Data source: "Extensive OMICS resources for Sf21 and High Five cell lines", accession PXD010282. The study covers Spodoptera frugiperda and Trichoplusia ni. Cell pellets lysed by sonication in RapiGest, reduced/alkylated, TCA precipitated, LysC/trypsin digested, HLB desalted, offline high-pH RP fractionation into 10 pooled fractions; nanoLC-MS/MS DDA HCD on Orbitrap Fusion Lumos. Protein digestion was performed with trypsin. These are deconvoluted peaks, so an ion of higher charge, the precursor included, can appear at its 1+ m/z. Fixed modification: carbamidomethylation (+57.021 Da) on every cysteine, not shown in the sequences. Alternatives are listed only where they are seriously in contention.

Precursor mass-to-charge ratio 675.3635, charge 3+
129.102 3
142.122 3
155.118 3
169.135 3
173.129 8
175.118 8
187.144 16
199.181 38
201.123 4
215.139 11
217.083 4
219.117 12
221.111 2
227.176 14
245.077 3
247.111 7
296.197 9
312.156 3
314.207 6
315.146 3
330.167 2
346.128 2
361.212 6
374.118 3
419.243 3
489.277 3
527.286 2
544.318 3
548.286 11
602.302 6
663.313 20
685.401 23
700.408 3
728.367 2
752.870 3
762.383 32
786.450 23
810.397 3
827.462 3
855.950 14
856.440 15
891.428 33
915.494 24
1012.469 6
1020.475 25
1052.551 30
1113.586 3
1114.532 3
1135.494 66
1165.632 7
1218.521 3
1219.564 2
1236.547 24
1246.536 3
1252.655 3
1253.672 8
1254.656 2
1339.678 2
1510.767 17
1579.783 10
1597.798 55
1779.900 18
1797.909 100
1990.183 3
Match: LLSLSGNSSLHETPVQVSR
Probability correct: 99%
Modifications: none
Formula: C86H146N26O30
Theoretical neutral mass: 2023.0698 Da
Precursor error: -0.6 ppm
Intensity explained: 53%
Bond coverage: 13 of 18
Protein's organism: Trichoplusia ni
Order not fixed by the main ion series: G6-N7, P14-V15, Q16-S18
Peak labels: 175.118 [y1+ +R] | 489.277 [y4+ +QVS] | 786.450 [y7+ +TPV] | 915.494 [y8+ +E] | 1052.551 [y9+ +H] | 1165.632 [y10+ +L] | 1252.655 [y11+ +S] | 1510.767 [y14+ +GNS] | 1597.798 [y15+ +S] | 855.950 [y16++ +L] | 1797.909 [y17+ +S] | 227.176 [b2+ +LL] | 314.207 [b3+ +S] | 685.401 [b7+] | 1339.678 [b13+] | 1579.783 [y15-H2O+] | 1779.900 [y17-H2O+] | 296.197 [b3-H2O+] | 199.181 [a2+] | 173.129 [int. LS-CO] | 201.123 [int. LS]